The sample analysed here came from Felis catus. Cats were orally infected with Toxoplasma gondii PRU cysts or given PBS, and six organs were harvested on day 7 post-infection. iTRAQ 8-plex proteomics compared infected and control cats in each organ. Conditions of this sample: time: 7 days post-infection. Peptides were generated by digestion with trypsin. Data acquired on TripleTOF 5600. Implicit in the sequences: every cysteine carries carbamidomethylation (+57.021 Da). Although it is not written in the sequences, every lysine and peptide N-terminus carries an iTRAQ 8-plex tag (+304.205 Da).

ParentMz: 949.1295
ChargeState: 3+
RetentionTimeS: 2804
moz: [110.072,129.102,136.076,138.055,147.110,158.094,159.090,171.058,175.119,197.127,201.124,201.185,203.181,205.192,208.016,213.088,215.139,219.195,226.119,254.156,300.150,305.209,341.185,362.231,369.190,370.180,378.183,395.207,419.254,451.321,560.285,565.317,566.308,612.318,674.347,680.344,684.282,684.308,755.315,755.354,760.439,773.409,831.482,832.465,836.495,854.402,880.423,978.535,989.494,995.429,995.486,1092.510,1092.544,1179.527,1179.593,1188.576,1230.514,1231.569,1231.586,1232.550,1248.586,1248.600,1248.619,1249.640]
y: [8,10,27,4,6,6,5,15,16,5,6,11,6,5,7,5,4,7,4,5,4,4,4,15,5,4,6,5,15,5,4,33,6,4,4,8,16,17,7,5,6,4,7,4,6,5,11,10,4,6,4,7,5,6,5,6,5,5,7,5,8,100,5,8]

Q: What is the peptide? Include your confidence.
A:
1. GGPPFAFVEFEDPRDAEDAVYGR (confidence 99%)

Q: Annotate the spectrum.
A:
y1: 175.119
y3: 395.207
y5: 565.317
y6: 680.344
y8: 880.423
y9: 995.429
y11: 1248.600
b1: 362.231
b2: 419.254
b5: 760.439
b6: 831.482
b7: 978.535
y1-NH3: 158.094
y3-NH3: 378.183
y11-NH3: 1231.569
DP internal: 213.088
DPR internal: 369.190
immonium Y: 136.076

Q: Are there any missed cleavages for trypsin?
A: The number of missed sites is 1: after R14.

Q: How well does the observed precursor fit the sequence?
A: theoretical_mz=949.1293; error=+0.2 ppm.

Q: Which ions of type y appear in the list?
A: y1, y3, y5, y6, y8, y9 and y11.

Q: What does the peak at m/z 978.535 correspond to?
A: m/z 978.535, ion b7, the first 7 residues (GGPPFAF), charge 1+.